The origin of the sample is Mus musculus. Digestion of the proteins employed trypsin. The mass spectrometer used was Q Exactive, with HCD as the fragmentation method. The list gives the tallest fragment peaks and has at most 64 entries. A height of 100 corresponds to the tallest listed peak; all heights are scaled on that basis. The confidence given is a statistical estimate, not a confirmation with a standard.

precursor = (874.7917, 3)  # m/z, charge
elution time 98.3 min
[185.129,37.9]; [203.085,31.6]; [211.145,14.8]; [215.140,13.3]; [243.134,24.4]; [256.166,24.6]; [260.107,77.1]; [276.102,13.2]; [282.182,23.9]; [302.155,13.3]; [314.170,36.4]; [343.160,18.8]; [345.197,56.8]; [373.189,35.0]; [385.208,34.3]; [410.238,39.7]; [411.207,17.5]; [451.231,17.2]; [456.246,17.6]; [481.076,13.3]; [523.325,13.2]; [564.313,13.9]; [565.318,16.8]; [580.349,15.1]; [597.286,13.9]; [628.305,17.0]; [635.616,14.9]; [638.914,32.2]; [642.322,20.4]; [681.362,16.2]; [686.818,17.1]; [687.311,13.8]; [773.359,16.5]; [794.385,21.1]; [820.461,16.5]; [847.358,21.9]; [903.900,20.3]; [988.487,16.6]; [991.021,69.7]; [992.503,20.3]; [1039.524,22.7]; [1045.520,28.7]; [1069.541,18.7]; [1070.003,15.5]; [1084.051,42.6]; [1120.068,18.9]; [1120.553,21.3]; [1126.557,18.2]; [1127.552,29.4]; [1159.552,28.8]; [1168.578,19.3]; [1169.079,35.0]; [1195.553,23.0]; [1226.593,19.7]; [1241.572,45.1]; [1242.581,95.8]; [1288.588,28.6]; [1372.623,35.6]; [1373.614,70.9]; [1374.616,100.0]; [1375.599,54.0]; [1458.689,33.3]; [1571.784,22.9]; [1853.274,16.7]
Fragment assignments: y5 (628.305), y9 (988.487), y11 +NG (1159.552), y12 +E (1288.588), y14 +AV (1458.689), y15 +I (1571.784), y19++ (991.021), y20++ +W (1084.051), b3 +AAL (256.166), b4 +E (385.208), b5 +A (456.246), b6 +W (642.322), internal PAL (282.182), internal ALE (314.170), internal VEN (343.160), internal PALQ (410.238), internal PALQI (523.325)
Hits:
* AALEAWPALQIAVENGFGGVHSQEK (prob. 0.90)
PTMs: none
Molecular formula: C118H180N32O36
Theoretical neutral mass: 2621.3238 Da
Intensity explained: 27%
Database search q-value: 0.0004
From protein: Pre-rRNA-processing protein TSR2 homolog (Tsr2, Q8C8T8)
Residues: 18-42
Organism: Mus musculus
Measured neutral mass: 2621.353 Da